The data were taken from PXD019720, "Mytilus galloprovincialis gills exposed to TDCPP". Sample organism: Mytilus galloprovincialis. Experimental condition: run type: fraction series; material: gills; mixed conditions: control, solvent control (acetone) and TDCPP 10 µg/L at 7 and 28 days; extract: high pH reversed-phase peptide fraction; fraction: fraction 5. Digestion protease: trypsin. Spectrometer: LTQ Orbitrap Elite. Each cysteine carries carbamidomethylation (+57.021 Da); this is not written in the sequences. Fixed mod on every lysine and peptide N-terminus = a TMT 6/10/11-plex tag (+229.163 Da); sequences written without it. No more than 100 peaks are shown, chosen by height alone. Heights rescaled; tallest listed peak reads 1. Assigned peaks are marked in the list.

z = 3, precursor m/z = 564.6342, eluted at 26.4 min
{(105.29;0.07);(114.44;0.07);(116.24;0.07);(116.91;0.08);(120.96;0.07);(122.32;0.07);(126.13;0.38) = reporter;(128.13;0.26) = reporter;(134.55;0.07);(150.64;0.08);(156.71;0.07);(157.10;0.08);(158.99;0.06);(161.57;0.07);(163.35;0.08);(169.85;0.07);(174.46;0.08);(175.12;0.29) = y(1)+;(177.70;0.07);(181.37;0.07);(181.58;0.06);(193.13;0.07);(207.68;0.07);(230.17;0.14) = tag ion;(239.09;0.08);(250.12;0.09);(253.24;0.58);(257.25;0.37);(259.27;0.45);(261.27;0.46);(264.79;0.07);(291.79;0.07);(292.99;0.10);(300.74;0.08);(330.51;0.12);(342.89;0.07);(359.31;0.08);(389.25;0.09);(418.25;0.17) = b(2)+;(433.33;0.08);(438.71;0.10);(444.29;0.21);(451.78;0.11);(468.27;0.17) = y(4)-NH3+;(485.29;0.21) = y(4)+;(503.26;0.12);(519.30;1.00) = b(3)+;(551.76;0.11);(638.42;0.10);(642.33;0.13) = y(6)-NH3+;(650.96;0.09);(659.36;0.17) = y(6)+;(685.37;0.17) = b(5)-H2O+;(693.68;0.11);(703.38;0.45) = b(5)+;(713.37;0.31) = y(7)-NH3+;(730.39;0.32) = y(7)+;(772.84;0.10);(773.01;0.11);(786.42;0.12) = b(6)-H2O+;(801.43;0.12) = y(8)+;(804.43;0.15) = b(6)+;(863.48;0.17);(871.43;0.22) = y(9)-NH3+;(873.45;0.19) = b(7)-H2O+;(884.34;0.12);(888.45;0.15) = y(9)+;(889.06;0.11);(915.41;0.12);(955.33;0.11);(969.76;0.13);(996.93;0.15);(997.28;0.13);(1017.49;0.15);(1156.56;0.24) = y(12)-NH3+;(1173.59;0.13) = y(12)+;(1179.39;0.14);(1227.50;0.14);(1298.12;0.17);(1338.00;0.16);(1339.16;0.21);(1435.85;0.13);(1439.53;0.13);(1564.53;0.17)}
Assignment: TSTPSTSAASSPGRR (99%)
Mods: only the fixed ones
Elemental formula: C65[13C]4H119N22[15N]O26
Precursor mass error: +0.4 ppm
Bonds covered: 9 of 14
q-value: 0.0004
Order not fixed by the main ion series: T1-S2, P4-S5, P12-R14